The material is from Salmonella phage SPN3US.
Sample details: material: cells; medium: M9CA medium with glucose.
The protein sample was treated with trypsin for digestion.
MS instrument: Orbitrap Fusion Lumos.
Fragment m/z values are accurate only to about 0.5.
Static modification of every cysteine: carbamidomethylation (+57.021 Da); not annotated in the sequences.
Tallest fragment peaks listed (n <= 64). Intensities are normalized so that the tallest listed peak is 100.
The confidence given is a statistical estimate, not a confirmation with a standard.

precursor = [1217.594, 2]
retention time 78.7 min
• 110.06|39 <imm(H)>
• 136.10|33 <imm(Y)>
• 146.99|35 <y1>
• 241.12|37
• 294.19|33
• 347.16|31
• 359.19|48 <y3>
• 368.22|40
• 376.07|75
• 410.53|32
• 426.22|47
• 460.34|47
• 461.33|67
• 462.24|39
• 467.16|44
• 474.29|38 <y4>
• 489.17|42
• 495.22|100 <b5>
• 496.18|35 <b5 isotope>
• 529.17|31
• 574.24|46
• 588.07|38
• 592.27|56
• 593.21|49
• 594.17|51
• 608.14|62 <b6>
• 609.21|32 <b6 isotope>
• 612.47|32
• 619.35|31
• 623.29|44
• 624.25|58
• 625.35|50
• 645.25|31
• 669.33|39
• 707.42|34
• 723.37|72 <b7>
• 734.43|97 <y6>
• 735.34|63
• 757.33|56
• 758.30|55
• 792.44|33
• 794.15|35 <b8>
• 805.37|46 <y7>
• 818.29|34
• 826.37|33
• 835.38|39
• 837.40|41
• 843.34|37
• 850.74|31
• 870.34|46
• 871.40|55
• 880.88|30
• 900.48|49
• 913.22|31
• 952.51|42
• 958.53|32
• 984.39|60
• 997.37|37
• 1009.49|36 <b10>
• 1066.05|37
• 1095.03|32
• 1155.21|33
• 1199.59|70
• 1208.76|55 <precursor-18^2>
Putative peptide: NGSVHIDASQVN[+0.9840]VFCAPYDLVK
Confidence: high, 90%
Could also be: NGSVHIDASQ[+0.9840]VNVFCAPYDLVK - very low, 5%
Modifications: deamidation on N12
Cleavages seen: 10 of 21
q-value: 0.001
Observed mass: 2433.173 Da